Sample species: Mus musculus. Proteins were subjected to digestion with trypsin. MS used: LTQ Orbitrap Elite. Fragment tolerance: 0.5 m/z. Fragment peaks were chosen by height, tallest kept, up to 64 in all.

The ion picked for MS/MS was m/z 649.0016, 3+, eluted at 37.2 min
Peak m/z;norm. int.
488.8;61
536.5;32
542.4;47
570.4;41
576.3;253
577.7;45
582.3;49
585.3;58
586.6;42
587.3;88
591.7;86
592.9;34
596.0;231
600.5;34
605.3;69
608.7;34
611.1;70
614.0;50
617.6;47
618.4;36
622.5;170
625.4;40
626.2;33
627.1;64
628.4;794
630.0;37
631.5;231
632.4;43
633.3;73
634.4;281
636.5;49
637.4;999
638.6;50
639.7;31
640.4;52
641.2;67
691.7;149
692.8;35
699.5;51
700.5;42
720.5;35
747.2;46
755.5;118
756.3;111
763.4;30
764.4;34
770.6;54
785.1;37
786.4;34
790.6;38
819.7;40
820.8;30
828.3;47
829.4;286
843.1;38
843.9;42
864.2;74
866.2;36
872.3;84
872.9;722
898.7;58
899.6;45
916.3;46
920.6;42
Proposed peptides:
#1 (+57.02)-GSSFQTVSALHRENLNK [0.75]
#2 something else [0.25]
Measured neutral mass: 1943.983 Da
Peak assignments: [(637.4, "a6"), (872.9, "y15^2"), (829.4, "y14^2"), (691.7, "y12^2"), (755.5, "y13^2 or y6-18"), (587.3, "b11^2"), (591.7, "y10^2"), (764.4, "b7")]